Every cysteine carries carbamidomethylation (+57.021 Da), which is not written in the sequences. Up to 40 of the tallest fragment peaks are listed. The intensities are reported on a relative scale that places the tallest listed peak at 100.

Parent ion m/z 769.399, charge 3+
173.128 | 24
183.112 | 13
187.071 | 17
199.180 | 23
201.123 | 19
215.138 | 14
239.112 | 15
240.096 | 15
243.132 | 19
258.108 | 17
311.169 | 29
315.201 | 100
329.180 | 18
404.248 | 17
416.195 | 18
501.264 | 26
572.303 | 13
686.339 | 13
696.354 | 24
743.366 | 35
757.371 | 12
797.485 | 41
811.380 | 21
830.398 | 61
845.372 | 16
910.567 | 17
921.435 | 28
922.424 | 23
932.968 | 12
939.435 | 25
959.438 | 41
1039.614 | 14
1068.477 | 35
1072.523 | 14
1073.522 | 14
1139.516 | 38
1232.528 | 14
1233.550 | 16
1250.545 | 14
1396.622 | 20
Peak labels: {"797.485": "b7", "1139.516": "y9", "1068.477": "y8", "311.169": "b3-H2O", "921.435": "y7-H2O", "939.435": "y7", "173.128": "a2", "696.354": "y5", "811.380": "y6", "1396.622": "y11", "201.123": "b2", "243.132": "int IE", "329.180": "b3", "258.108": "int EQ", "404.248": "y3", "910.567": "b8", "240.096": "int EQ-H2O", "215.138": "int IE-CO", "1250.545": "y10-NH3", "1039.614": "b9", "183.112": "b2-H2O", "932.968": "y15^2+"}
Best match: VTQIKNLIEQAEQDYEKEK (confident)
PTMs: none
Molecular formula: C100H164N26O36
Monoisotopic mass: 2305.1802 Da
Share of listed intensity explained: 50%
Backbone bonds with an ion: 12 of 18
From protein: Chaperonin 60 subunit beta 1, chloroplastic (CPN60B1, P21240)
Residues: 400-418
Organism: Arabidopsis thaliana
Order taken from the database: V1-T2, K5-L7, Y15-E16, K17-K19

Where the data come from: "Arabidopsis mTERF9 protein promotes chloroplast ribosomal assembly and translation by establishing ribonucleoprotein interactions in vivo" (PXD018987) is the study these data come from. This one is from Arabidopsis thaliana. Peptides were produced with trypsin as the protease. These spectra were measured on Q Exactive.